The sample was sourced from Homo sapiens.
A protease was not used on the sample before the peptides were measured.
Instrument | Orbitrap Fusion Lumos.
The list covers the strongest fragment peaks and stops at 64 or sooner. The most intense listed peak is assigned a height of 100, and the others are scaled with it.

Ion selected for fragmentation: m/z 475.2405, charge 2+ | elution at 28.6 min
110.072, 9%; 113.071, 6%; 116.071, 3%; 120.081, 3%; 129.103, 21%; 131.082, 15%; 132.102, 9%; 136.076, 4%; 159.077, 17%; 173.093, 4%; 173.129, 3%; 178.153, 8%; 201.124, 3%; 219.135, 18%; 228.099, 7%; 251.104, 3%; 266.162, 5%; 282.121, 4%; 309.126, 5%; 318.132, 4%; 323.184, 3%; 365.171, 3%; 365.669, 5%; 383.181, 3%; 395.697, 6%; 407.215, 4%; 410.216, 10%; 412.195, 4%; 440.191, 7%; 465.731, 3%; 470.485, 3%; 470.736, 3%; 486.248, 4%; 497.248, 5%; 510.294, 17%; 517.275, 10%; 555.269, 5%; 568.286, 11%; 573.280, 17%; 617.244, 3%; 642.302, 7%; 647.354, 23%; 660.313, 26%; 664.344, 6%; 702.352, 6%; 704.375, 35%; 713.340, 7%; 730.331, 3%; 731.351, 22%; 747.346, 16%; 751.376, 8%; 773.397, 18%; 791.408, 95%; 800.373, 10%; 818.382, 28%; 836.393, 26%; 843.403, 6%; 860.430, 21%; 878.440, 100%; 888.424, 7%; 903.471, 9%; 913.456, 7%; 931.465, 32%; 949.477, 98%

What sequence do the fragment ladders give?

Neutral mass 948.466 Da (precursor m/z 475.2405, 2+).

y ions, from the C-terminus, starting at water plus a proton (19.018):
y1 132.102: +113.084 = L/I
y2 219.135: +87.033 = S
y4 510.294: +291.159 = perhaps K + Y (order unknown)
y5 647.354: +137.060 = H
y6 704.375: +57.021 = G
y7 791.408: +87.033 = S
y8 878.440: +87.032 = S
Gap from the last y ion to MH+: 71.03 = A

b-ion series, N-terminus onward, starting at 1.007 (a proton):
b2 159.077: +158.070 = perhaps A + S, or G + T (order unknown)
b 440.191: +281.114 = a gap that this step does not resolve
b 568.286: +128.095 = K
b 731.351: +163.065 = Y
b 818.382: +87.031 = S
Difference between MH+ less water and the last b ion: 113.08 = L/I

The match is ASSGHKYSL (calculated mass 948.466 Da). Telling L from I takes more than these masses.

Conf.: 99%
Annotated peaks: immonium H at 110.07, a2+ at 131.08, y1+ at 132.10, immonium Y at 136.08, b2+ at 159.08, y2-H2O+ at 201.12, y2+ at 219.14, b3-H2O+ at 228.10, internal YS at 251.10, internal HK at 266.16, internal SGH at 282.12, internal GHK at 323.18, internal SGHK at 410.22, a5+ at 412.20, b5+ at 440.19, internal GHKY at 486.25, y4+ at 510.29, b6+ at 568.29, y5+ at 647.35, y6+ at 704.38, b7-H2O+ at 713.34, b7+ at 731.35, y7-H2O+ at 773.40, y7+ at 791.41, b8-H2O+ at 800.37, b8+ at 818.38, y8-H2O+ at 860.43, y8+ at 878.44, prec+ at 949.48